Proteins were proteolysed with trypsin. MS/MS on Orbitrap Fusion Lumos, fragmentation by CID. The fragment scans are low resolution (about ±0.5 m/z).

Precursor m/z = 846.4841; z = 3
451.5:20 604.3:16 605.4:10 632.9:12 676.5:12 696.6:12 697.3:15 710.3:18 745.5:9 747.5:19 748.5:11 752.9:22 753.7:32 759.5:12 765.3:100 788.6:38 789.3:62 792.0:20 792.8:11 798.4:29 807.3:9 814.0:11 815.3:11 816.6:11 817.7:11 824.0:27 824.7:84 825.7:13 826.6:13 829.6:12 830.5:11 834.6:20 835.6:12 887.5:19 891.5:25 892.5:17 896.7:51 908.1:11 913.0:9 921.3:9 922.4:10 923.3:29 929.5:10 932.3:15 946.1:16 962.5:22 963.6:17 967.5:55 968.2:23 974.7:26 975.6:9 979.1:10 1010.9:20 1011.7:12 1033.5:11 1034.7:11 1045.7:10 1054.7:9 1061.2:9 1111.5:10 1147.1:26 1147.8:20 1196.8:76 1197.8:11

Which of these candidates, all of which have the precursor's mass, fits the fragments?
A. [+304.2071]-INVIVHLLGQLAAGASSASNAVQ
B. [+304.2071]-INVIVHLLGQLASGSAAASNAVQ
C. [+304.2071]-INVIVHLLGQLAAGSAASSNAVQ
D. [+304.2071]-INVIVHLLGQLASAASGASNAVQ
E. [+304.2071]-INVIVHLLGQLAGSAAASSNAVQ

Candidate C, [+304.2071]-INVIVHLLGQLAAGSAASSNAVQ. Count of matched b and y ions: 15 for A, 11 for B, 17 for C, 11 for D and 15 for E.

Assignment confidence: 0.99
Annotated peaks:
m/z 676.5: y7
m/z 696.6: b10 2+
m/z 747.5: y8
m/z 748.5: y8 iso1
m/z 788.6: b12 2+
m/z 824.0: b13 2+
m/z 826.6: b5-NH3
m/z 834.6: y9
m/z 835.6: y9 iso1
m/z 891.5: y10
m/z 892.5: y10 iso1
m/z 962.5: y11
m/z 963.6: y11 iso1
m/z 967.5: b17 2+
m/z 1010.9: b18 2+
m/z 1033.5: y12
m/z 1111.5: b20 2+